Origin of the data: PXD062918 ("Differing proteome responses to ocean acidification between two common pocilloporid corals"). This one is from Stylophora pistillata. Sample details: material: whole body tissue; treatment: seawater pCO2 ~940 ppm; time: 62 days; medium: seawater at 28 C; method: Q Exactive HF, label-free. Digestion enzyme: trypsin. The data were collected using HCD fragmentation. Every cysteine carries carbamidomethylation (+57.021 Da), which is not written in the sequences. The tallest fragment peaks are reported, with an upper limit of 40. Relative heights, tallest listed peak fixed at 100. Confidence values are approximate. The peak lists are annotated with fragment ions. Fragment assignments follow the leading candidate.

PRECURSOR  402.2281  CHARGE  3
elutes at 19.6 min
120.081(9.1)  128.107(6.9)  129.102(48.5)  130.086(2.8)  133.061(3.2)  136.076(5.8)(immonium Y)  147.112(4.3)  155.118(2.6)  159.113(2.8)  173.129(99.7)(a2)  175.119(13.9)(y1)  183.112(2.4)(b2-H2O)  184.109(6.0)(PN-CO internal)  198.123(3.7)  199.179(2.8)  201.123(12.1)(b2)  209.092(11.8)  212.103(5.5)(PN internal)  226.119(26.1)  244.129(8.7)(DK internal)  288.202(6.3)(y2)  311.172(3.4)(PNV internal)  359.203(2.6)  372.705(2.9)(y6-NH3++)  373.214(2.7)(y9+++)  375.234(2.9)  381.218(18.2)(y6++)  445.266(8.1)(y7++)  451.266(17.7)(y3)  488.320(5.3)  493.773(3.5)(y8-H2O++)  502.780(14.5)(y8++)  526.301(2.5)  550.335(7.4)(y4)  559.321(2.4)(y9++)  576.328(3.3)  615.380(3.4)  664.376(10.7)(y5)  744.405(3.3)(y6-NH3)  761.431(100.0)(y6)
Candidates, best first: {"SIDKPNVYIR": "very strong, 99%"}
Monoisotopic mass: 1203.6612 Da
Error: +1.1 ppm
Share of listed intensity explained: 71%
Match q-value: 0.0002
Species: Stylophora pistillata
Neutral mass: 1203.662 Da